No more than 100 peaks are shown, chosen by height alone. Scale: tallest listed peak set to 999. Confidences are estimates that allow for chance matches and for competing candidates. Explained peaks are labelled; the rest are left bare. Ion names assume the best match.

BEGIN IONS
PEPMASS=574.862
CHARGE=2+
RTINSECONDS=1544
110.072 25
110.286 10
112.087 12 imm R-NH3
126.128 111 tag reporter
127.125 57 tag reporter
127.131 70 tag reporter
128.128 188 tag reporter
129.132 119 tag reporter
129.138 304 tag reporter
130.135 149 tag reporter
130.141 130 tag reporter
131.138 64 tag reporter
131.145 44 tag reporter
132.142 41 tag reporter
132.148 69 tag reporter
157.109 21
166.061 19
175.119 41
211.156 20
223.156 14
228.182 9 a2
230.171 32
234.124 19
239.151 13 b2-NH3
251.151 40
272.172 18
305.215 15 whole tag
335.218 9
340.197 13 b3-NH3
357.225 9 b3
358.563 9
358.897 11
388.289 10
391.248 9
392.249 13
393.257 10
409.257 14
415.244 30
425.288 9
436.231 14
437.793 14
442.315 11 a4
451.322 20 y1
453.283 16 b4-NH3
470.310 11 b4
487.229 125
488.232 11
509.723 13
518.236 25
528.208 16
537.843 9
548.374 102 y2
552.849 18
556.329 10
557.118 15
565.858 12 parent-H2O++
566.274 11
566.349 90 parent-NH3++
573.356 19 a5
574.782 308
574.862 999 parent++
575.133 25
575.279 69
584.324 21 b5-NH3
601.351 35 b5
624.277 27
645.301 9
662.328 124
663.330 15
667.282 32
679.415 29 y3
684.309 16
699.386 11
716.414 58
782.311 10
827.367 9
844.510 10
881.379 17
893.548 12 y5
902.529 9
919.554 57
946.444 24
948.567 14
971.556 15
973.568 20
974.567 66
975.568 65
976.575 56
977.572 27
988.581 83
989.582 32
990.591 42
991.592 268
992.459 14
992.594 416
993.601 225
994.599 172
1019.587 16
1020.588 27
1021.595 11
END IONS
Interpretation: RVTIMPK(tmtpro)
Confidence in the match: probable, 85%
PTMs: a TMTpro tag on K7 | Molecular formula: C45[13C]7H94N12[15N]2O12S | Explained intensity: 48% | Measured neutral mass: 1147.709 Da | Residues whose order the peaks leave open: R1-V2

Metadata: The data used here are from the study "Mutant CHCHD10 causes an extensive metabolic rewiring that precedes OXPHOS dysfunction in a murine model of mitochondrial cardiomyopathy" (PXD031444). Organism of origin: Mus musculus. Sample conditions: material: heart. The digestion used trypsin. Which instrument and fragmentation? Orbitrap Fusion Lumos and HCD.